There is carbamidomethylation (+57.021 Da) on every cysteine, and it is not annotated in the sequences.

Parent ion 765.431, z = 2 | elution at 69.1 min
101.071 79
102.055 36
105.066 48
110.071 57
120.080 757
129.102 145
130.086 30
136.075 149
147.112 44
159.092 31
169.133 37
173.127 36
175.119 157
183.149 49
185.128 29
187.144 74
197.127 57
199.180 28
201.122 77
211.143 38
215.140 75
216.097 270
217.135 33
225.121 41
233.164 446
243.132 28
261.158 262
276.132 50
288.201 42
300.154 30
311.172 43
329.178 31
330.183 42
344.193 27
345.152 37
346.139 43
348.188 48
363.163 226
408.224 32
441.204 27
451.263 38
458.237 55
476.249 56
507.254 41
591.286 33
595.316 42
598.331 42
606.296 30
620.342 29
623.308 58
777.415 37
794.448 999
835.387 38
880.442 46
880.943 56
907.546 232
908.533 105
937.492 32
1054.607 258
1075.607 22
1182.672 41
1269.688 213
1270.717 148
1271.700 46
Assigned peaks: 175.119 = y1, 288.201 = y2, 451.263 = y3, 598.331 = y4, 794.448 = y6, 907.546 = y7, 1054.607 = y8, 1182.672 = y9, 1269.688 = y10, 261.158 = b2, 348.188 = b3, 476.249 = b4, 623.308 = b5, 777.415 = y6-NH3, 330.183 = b3-H2O, 458.237 = b4-H2O, 606.296 = b5-NH3, 233.164 = a2, 595.316 = a5, 169.133 = int PV-CO, 173.127 = int LS-CO, 183.149 = int IP-CO, 197.127 = int PV, 201.122 = int LS, 211.143 = int IP, 216.097 = int SQ, 276.132 = int QF, 311.172 = int LSQ-H2O, 329.178 = int LSQ, 344.193 = int PVF, 345.152 = int SQF-H2O, 363.163 = int SQF, 507.254 = int PVFY, 620.342 = int PVFYI, 101.071 = imm. Q, 120.080 = imm. F, 136.075 = imm. Y
Candidates, best first: {"FLSQFIPVFYIR": "confident"}
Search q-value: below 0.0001
Precursor neutral mass: 1528.847 Da

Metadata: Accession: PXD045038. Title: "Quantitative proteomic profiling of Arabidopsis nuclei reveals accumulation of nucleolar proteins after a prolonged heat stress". Taxon: Arabidopsis thaliana. Recorded for this sample: strain: Col-0; material: seedling nuclei; time: 15-day-old seedlings; medium: MS medium with 1% sucrose; extract: nuclear protein extract. Proteins were subjected to digestion with trypsin. The mass spectrometer used for acquisition was Q Exactive Plus.